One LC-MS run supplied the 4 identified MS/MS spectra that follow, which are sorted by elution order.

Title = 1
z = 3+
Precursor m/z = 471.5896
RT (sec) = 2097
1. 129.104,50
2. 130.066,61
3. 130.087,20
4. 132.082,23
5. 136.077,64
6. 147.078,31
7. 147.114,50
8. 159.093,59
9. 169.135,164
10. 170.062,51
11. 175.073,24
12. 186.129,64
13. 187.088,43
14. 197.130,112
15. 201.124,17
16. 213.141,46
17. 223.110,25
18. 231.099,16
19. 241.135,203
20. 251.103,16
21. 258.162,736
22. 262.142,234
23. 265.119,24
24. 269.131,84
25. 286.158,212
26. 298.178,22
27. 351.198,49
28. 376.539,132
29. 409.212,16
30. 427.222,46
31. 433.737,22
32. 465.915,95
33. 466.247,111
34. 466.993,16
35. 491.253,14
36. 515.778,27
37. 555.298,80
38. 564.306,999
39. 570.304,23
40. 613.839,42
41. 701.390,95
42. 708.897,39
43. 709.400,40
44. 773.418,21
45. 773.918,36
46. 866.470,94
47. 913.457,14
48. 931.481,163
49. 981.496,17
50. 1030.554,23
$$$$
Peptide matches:
  WVPVTEPKVDDK 99%
Calculated mass: 1411.7347 Da; Mass error: +8.7 ppm; Organism: Homo sapiens
Fragment matches:
m/z 129.104: y1-H2O+
m/z 130.087: y1-NH3+
m/z 147.114: y1+
m/z 159.093: imm(W)
m/z 169.135: internal VP-CO
m/z 197.130: internal VP
m/z 201.124: internal VT
m/z 231.099: internal TE
m/z 258.162: a2+
m/z 262.142: y2+
m/z 286.158: b2+
m/z 298.178: internal PVT
m/z 351.198: y6++
m/z 376.539: y10+++
m/z 427.222: internal PVTE
m/z 465.915: prec-NH3+++
m/z 466.247: y8++
m/z 515.778: y9++
m/z 555.298: y10-H2O++
m/z 564.306: y10++
m/z 613.839: y11++
m/z 701.390: y6+
m/z 931.481: y8+
m/z 1030.554: y9+

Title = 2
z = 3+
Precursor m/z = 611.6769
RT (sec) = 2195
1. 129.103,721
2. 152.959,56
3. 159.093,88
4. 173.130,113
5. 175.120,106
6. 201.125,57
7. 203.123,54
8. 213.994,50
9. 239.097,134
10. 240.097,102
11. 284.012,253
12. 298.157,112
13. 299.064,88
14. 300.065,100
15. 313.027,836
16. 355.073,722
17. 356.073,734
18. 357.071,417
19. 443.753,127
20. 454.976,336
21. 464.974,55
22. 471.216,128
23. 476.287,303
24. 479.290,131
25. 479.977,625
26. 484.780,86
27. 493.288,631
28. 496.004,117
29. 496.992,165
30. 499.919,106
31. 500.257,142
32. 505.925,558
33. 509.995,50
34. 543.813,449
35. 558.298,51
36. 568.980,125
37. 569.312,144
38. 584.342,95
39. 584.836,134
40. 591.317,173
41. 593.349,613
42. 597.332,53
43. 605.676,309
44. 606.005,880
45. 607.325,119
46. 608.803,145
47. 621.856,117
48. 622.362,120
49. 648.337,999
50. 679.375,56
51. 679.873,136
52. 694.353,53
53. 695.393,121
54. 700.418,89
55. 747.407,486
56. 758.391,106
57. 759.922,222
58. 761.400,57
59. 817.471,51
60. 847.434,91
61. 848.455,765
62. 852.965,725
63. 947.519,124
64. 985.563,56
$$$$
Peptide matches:
  KWEKKWVTVGDTSLR 99%
Calculated mass: 1831.9945 Da; Mass error: +7.8 ppm
Fragment matches:
m/z 159.093: imm(W)
m/z 173.130: internal VT-CO
m/z 175.120: y1+
m/z 201.125: internal VT
m/z 298.157: b2-NH3+
m/z 443.753: b6++
m/z 476.287: y4+
m/z 484.780: b7-NH3++
m/z 493.288: b7++
m/z 543.813: b8++
m/z 558.298: y10-H2O++
m/z 568.980: y14+++
m/z 569.312: y14+++ isotope
m/z 584.342: b9-H2O++
m/z 584.836: b9-NH3++
m/z 591.317: y5+
m/z 593.349: b9++
m/z 605.676: prec-H2O+++
m/z 606.005: prec-NH3+++
m/z 621.856: b10++
m/z 622.362: b10++ isotope
m/z 648.337: y6+
m/z 679.375: b11++
m/z 695.393: y12++
m/z 700.418: b5+
m/z 747.407: y7+
m/z 759.922: y13++
m/z 848.455: y8+
m/z 852.965: y14++
m/z 947.519: y9+
m/z 985.563: b7+

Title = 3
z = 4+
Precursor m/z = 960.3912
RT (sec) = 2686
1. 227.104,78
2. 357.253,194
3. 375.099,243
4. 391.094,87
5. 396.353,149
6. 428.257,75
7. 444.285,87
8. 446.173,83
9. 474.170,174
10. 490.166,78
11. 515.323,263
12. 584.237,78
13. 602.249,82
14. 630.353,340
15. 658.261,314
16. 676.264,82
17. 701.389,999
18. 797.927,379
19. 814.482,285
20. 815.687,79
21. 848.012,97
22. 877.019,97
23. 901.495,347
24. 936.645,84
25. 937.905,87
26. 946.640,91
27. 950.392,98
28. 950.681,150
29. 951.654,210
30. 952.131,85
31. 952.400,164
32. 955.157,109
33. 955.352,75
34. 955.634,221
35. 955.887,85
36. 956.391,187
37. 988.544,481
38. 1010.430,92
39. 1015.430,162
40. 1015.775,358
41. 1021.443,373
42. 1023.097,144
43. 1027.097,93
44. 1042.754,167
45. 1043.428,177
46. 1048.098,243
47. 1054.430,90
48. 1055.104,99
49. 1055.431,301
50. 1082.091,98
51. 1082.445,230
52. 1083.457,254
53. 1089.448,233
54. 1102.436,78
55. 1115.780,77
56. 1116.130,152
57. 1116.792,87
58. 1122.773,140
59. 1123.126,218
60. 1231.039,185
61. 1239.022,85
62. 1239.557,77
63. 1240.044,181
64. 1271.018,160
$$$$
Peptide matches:
  [+42.0106]-C[+57.0215]GSEVTTPENSSSPGMMDMHDDNSNQSSIADASPIK 90%
Calculated mass: 3837.5710 Da; Mass error: -9.2 ppm; Organism: Homo sapiens
Fragment matches:
m/z 357.253: y3+
m/z 444.285: y4+
m/z 515.323: y5+
m/z 602.249: internal PENSSS
m/z 630.353: y6+
m/z 658.261: b6-H2O+
m/z 676.264: b6+
m/z 701.389: y7+
m/z 814.482: y8+
m/z 901.495: y9+
m/z 955.887: prec-H2O++++
m/z 988.544: y10+
m/z 1021.443: y29+++
m/z 1055.104: y30+++
m/z 1055.431: y30+++ isotope
m/z 1231.039: y23++

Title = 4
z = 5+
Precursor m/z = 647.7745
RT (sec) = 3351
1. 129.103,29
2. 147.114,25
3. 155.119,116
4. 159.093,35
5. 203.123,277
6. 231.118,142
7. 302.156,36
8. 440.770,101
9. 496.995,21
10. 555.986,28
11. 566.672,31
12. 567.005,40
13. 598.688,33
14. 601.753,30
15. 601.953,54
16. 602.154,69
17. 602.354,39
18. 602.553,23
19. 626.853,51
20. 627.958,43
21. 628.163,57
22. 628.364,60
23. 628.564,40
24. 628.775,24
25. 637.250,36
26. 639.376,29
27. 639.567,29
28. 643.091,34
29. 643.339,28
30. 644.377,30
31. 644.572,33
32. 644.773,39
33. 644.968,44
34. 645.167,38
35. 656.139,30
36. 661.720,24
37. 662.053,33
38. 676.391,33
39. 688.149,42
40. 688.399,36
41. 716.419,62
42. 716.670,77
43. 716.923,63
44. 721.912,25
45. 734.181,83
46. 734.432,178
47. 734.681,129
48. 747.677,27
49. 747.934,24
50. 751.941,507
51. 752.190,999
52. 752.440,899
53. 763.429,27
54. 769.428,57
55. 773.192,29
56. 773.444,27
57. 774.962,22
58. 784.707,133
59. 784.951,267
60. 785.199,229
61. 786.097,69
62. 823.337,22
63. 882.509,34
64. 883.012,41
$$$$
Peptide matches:
  VMAAIEKVRKWEKKWVTVGDTSLRIYK 90%
Calculated mass: 3233.8111 Da; Mass error: +7.7 ppm; Organism: Homo sapiens
Fragment matches:
m/z 129.103: y1-H2O+
m/z 147.114: y1+
m/z 159.093: imm(W)
m/z 203.123: a2+
m/z 231.118: b2+
m/z 302.156: b3+
m/z 440.770: y7++
m/z 555.986: y14+++
m/z 566.672: b14+++
m/z 567.005: b14+++ isotope
m/z 598.688: y15+++
m/z 601.753: y25^5
m/z 601.953: y25^5 isotope
m/z 602.154: y25^5 2nd isotope
m/z 602.354: y25^5 3rd isotope
m/z 626.853: y11++
m/z 627.958: y26^5
m/z 628.163: y26^5 isotope
m/z 628.364: y26^5 2nd isotope
m/z 628.564: y26^5 3rd isotope
m/z 661.720: b16+++
m/z 662.053: b16+++ isotope
m/z 676.391: y12++
m/z 769.428: y13++

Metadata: The specimen is from Homo sapiens. The digest was prepared with trypsin. Peptide fragmentation: HCD.